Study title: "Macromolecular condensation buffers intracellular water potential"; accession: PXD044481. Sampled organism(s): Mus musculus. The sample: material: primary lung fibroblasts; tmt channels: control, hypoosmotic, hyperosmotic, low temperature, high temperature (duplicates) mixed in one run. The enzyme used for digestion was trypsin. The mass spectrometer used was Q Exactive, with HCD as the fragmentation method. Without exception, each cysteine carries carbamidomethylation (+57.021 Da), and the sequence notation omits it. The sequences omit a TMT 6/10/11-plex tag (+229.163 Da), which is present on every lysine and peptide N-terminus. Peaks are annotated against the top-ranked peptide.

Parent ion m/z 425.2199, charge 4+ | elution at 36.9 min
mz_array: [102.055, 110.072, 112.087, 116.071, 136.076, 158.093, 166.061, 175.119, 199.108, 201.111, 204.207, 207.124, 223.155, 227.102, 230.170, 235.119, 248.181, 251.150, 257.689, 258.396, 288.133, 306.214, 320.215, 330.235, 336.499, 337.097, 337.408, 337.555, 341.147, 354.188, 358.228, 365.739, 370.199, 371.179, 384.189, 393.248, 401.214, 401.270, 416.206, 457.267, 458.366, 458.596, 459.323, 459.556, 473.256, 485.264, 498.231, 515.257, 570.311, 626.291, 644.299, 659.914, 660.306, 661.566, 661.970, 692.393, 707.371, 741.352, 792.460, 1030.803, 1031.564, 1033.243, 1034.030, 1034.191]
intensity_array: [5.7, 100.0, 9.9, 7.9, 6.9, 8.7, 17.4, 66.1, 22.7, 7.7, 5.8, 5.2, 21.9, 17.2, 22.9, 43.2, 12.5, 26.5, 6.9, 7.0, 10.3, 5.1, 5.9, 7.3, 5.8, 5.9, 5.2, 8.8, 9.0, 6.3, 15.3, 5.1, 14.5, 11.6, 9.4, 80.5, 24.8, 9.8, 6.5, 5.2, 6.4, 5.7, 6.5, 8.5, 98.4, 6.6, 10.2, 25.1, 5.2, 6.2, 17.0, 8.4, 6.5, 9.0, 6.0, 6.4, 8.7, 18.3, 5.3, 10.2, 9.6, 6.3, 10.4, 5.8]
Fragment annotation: 102.06 [Imm-E] | 110.07 [Imm-H] | 112.09 [Imm-R-NH3] | 158.09 [y1-NH3] | 175.12 [y1] | 199.11 [int(PE-CO)] | 201.11 [y3 2+] | 207.12 [int(PH-CO)] | 223.16 [int(HL-CO)] | 227.10 [int(PE)] | 230.17 [whole tag] | 235.12 [int(PH)] | 251.15 [int(HL)] | 330.24 [a1] | 341.15 [int(PEN)] | 354.19 [b4 2+] | 358.23 [b1] | 371.18 [y6 2+] | 384.19 [y3-NH3] | 401.21 [y3] | 473.26 [b2] | 485.26 [int(PHLH)] | 498.23 [y4-NH3] | 515.26 [y4] | 570.31 [b3] | 626.29 [y5-H2O] | 644.30 [y5] | 707.37 [b4] | 741.35 [y6]
Top candidate: QDPHLHPENPER (confidence 99%)
Modifications: only the fixed ones
Calculated monoisotopic mass: 1696.8484 Da
Precursor mass error: +1.2 ppm
Share of listed intensity explained: 65%
Bonds covered: 9 of 11
From protein: Large ribosomal subunit protein bL28m (Mrpl28, Q9D1B9)
Residues: 172-183
Species: Mus musculus
Neutral mass: 1696.850 Da
Stretches of unproven order: L5-H6, P10-E11